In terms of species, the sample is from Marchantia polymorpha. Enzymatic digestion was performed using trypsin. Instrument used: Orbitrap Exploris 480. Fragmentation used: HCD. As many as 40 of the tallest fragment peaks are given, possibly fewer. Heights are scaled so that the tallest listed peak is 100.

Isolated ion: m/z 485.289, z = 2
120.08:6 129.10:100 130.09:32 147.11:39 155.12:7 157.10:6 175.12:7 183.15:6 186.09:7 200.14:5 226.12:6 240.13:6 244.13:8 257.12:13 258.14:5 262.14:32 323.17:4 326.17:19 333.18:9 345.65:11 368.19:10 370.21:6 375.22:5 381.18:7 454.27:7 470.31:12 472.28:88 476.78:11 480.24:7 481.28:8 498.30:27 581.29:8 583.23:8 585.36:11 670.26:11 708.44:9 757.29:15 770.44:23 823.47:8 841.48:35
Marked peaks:
  147.11 y1
  262.14 y2
  375.22 y3
  472.28 y4
  585.36 y5
  770.44 y7
  841.48 y8
  200.14 b2
  498.30 b5
  708.44 b7
  823.47 b8
  129.10 y1-H2O
  130.09 y1-NH3
  244.13 y2-H2O
  454.27 y4-H2O
  240.13 b3-NH3
  368.19 b4-NH3
  481.28 b5-NH3
  470.31 a5
  476.78 precursor-NH3^2
  186.09 GQ internal
  257.12 AGQ internal
  326.17 PLD internal
  370.21 AGQI internal
Candidate sequences:
1. KAGQIPLDK (prob. 0.99)
Calculated monoisotopic mass: 968.5655 Da
Intensity explained: 81%
Stretches of unproven order: G3-Q4